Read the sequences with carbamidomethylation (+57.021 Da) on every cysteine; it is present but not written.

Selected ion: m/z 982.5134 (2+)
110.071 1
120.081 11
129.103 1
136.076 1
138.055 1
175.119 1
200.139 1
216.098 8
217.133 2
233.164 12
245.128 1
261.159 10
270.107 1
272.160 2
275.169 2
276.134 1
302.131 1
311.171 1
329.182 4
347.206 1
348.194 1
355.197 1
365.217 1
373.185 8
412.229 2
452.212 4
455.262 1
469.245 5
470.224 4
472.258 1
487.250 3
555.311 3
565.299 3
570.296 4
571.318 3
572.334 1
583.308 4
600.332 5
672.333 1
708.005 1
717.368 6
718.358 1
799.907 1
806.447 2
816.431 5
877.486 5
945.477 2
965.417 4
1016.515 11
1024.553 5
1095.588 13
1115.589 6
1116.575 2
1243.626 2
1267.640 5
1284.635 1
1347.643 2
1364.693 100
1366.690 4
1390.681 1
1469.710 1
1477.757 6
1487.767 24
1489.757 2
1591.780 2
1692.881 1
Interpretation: TGITNLPGDAFAQNLYLR
ID confidence: 99%
Also possible: nothing close
PTMs: none | Theoretical neutral mass: 1963.0163 Da | Mass error: -2.1 ppm | Cleavages seen: 9 of 17 | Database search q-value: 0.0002 | Observed mass: 1963.012 Da
Peak identities: Imm-F (120.081), Imm-Y (136.076), y1 (175.119), int TN (216.098), int PGD (270.107), b3 (272.160), int ITN-H2O (311.171), int ITN (329.182), b4-H2O (355.197), b5-H2O (469.245), b5-NH3 (470.224), b5 (487.250), a6 (572.334), b6-NH3 (583.308), b6 (600.332), y6 (806.447), y7 (877.486), y8 (1024.553), y9 (1095.588), y11 (1267.640), y12 (1364.693), y13 (1477.757), y15 (1692.881)

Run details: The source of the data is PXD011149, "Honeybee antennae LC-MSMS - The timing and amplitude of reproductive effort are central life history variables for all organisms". The biological material was derived from Apis mellifera. Cleaved with trypsin. These spectra were measured on Q Exactive.